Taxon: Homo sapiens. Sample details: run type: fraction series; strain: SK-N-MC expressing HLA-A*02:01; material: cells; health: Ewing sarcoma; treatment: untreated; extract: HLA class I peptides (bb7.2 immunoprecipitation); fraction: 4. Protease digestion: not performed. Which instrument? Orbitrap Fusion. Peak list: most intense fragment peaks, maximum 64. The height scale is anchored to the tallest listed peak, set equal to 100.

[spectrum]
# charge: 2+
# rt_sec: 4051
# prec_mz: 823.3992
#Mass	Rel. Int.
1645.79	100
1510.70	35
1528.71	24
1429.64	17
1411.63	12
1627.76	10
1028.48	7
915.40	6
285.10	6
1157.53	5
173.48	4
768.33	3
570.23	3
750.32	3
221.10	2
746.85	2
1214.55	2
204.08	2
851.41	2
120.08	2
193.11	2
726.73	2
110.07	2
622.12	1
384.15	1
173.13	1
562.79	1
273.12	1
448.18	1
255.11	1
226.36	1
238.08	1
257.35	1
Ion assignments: 110.07 = imm H, 120.08 = imm F, 221.10 = b2-CH4SO, 255.11 = internal-GNT-H2O, 273.12 = internal-GNT, 285.10 = b2, 570.23 = b5, 750.32 = b7-H2O, 768.33 = b7, 851.41 = b8-CH4SO, 915.40 = b8, 1028.48 = b9, 1157.53 = b10, 1214.55 = b11, 1411.63 = b13-H2O, 1429.64 = b13, 1510.70 = b14-H2O, 1528.71 = b14, 1645.79 = p
Best candidate: HM[Oxidation]PTSPTFLEGNTVV (firm, 99%)
Molecular formula: C72H112N18O24S
Monoisotopic mass: 1644.7818 Da
Mass error: +1.3 ppm
Cleavages seen: 9 of 14
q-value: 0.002
Source protein: Sphingosine 1-phosphate receptor 2 (S1PR2, O95136)
Position in protein: 339-353
Neutral mass: 1644.784 Da